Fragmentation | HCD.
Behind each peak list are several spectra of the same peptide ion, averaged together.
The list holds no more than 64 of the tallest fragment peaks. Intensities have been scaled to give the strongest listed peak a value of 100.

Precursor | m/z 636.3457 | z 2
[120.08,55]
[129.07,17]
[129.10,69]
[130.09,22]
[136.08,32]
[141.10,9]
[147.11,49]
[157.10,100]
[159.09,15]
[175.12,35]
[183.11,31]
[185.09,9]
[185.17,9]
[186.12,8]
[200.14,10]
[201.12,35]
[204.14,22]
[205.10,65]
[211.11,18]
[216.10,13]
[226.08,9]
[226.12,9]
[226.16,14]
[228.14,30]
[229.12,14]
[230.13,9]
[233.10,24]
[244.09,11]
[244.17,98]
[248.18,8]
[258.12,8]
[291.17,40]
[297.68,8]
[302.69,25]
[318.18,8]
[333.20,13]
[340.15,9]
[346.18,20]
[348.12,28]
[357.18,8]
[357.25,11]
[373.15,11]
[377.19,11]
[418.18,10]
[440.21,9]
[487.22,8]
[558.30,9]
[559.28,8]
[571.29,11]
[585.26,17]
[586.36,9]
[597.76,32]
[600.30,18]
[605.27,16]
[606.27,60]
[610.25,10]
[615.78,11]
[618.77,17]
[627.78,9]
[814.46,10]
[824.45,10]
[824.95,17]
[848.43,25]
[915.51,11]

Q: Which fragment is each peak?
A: y1-H2O at 129.10, y1-NH3 at 130.09, y1 at 147.11, a2 at 200.14, b2-NH3 at 211.11, y2-H2O at 226.16, b2 at 228.14, y2 at 244.17, b3-NH3 at 340.15, b3 at 357.18, y3 at 357.25, b4-H2O at 440.21, y10-NH3^2 at 571.29, y5 at 586.36, y7 at 814.46, y8 at 915.51

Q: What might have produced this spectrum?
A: {"LNETDLTQIPK": 0.99}

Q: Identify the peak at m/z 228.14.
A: m/z 228.14 is assigned as b2, that is, the first 2 residues (LN), charge 1+.

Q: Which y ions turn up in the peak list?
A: y1, y2, y3, y5, y7 and y8.

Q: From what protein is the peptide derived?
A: Acid stress chaperone HdeB (hdeB, P0AET2), residues 72 to 82.